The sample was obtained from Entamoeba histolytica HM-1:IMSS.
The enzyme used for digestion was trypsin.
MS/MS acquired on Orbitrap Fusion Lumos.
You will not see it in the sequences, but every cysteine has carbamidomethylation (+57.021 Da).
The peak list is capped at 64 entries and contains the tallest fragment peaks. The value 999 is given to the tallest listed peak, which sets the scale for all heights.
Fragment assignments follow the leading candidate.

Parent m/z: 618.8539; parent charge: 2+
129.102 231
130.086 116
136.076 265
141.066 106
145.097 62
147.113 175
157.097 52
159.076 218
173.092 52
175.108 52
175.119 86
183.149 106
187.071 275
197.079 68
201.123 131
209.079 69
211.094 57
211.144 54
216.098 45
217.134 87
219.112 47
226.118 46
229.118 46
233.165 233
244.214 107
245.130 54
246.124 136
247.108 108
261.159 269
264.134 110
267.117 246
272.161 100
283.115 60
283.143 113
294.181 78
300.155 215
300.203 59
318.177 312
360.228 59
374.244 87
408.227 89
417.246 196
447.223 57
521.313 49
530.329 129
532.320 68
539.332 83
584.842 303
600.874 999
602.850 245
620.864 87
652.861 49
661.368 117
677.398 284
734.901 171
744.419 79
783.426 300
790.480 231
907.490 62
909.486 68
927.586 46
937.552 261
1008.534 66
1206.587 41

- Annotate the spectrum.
  129.10: y1-H2O, 130.09: y1-NH3, 147.11: y1, 159.08: a2, 187.07: b2, 261.16: y2, 272.16: a3, 300.16: b3, 318.18: y3, 360.23: FLV internal, 374.24: IFL internal, 408.23: FLF internal, 417.25: y4, 447.22: b4, 521.31: IFLF internal, 530.33: y5, 677.40: y6, 790.48: y7, 937.55: y8

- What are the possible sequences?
  - GEIFLFLVGNK [0.99]

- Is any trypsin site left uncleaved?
  None.

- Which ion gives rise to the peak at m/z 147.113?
  The ion observed at m/z 147.113 is y1. It represents the last residue (K), charge 1+.